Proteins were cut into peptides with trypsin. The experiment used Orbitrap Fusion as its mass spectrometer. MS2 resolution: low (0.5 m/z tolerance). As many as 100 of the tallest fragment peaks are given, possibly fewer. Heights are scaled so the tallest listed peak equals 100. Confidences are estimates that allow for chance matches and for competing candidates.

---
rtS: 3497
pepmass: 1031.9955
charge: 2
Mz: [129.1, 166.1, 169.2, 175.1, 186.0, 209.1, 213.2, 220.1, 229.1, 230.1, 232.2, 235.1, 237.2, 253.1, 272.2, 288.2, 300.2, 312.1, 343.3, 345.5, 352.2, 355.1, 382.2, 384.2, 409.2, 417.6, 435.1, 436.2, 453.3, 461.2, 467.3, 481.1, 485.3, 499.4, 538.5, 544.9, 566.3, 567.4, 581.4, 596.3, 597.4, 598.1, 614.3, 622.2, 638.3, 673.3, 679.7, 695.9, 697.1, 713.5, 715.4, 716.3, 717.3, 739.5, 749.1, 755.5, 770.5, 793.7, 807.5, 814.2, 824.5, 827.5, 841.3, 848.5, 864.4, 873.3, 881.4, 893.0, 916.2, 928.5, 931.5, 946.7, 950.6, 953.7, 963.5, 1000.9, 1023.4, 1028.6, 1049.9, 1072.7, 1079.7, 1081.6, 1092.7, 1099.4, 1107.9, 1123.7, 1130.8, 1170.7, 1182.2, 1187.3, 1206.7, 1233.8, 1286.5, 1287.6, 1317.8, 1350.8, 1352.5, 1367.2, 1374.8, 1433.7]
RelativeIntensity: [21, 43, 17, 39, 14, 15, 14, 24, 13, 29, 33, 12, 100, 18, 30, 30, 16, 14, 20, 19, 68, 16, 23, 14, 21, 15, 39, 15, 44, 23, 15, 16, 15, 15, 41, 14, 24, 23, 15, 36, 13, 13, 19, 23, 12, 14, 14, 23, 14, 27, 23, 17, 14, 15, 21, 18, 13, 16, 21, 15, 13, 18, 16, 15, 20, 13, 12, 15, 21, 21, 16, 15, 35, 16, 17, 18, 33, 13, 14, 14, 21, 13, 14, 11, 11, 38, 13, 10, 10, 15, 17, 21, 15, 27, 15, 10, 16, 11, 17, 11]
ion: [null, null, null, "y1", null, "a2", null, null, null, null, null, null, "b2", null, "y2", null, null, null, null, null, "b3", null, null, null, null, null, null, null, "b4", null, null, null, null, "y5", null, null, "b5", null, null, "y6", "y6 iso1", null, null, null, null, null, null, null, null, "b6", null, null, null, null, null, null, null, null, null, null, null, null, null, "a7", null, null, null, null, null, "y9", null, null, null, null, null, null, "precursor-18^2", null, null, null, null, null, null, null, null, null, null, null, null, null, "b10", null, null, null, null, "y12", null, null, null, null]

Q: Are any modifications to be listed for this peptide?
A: Yes, list carbamidomethylation on C8 and oxidation on M12.

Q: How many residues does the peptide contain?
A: Its length is 18 residues.

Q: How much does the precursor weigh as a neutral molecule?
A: 2061.976 Da, i.e. (m/z − 1.00728) × 2.

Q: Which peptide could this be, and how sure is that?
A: VHDTIFYC(+57.02)VANM(+15.99)PGAVPR
Reliability: 0.99

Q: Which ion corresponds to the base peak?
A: The peak at m/z 237.2 belongs to b2, i.e. the first 2 residues (VH), charge 1+.